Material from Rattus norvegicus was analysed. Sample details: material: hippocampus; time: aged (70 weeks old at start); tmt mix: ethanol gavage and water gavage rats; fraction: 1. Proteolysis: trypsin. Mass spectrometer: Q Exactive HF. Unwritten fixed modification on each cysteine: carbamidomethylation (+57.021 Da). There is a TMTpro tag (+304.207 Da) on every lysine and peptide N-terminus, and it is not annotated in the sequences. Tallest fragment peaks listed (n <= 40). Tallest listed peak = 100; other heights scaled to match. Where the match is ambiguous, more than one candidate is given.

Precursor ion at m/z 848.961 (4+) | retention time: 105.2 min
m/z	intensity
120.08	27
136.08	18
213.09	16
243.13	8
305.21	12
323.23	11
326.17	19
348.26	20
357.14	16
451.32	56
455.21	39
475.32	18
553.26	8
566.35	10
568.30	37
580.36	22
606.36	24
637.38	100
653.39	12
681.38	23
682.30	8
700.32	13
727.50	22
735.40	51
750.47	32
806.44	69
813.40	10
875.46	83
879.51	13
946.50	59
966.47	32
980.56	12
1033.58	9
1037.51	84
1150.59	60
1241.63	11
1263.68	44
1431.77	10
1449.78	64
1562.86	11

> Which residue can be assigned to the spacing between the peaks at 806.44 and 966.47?
Measured gap 160.03 versus residue mass 160.03: a match to cysteine (C) with carbamidomethylation.

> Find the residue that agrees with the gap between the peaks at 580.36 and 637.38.
Subtraction gives 57.02, which matches the residue mass of glycine (G) (57.02).

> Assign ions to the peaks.
int PD at 213.09, int LE at 243.13, tag ion at 305.21, int LPD at 326.17, a1 at 348.26, int PSGD at 357.14, y1 at 451.32, int PDLE at 455.21, b2 at 475.32, int PDLEI at 568.30, y2 at 580.36, b3 at 606.36, y3 at 637.38, int PDLEIL at 681.38, b4 at 735.40, y4 at 750.47, b5 at 806.44, y5 at 879.51, b6 at 966.47, y6 at 980.56, b7 at 1037.51, b8 at 1150.59, b9 at 1263.68, y11-H2O at 1431.77, y11 at 1449.78, y12 at 1562.86

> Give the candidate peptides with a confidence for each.
AVMEACALLPDLEILPSGDLTEIGEK
Confidence: confident, 99%
Could also be: none found

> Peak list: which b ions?
b2, b3, b4, b5, b6, b7, b8 and b9.

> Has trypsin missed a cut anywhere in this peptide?
There are none.